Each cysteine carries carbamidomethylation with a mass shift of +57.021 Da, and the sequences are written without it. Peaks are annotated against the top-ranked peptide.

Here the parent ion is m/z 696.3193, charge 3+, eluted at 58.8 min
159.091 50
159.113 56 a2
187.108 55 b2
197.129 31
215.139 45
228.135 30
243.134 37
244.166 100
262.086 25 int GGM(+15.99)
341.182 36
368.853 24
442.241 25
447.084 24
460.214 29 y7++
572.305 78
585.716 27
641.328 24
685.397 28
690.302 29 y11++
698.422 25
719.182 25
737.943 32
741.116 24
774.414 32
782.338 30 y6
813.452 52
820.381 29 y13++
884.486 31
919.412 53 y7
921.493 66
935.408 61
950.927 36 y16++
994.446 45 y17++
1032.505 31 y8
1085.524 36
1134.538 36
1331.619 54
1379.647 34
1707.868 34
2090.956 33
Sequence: VSGGM(+15.99)FLDMTIHDFDMVR - probable, 90%
PTMs: oxidation on M5
Error: +1.9 ppm
Explained intensity: 27%
From protein: Oxidoreductase, NAD-binding domain protein (ANACAC_02141, B0MFP2)
Observed mass: 2085.936 Da
Order not shown by the fragments: G3-M5, F6-L7, D8-T10, D13-R18

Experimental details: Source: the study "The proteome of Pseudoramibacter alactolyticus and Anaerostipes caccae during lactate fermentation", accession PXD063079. Species listed for the study: Anaerostipes caccae and Pseudoramibacter alactolyticus. Sample details: material: cells; time: mid-exponential phase. The protease used was trypsin. Spectra from Q Exactive, fragmentation method HCD.